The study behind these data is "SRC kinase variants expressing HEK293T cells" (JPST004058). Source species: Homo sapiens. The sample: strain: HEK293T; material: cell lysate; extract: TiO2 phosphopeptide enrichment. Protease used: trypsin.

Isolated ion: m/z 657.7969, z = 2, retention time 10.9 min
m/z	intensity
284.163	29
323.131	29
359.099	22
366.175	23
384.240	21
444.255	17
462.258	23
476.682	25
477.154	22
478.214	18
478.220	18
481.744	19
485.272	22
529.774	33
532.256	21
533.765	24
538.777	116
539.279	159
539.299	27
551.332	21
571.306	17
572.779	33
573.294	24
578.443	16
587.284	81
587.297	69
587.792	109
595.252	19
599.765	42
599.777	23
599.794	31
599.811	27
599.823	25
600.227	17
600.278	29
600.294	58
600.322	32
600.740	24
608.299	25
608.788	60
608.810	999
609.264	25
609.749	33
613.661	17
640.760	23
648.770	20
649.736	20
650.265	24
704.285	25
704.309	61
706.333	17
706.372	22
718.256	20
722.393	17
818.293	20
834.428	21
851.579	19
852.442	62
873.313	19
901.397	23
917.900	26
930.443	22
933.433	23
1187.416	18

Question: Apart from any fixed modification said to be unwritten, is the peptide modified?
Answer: Yes. Present: phosphorylation on S2.

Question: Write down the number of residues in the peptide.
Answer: Residues: 12.

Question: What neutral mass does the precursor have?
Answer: Mass (neutral) 1313.579 Da, computed as (m/z − 1.00728) × 2.

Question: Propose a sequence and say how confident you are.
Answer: AS[Phospho]PQENGPAVHK - 99%

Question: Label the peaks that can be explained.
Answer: 551.33 y5; 722.39 y7; 538.78 y10(2+); 481.74 y9-17(2+); 529.77 y10-18(2+); 573.29 y11-98(2+); 366.18 b4-98; 609.26 b6-98; 933.43 b10-98; 608.81 parent-98(2+)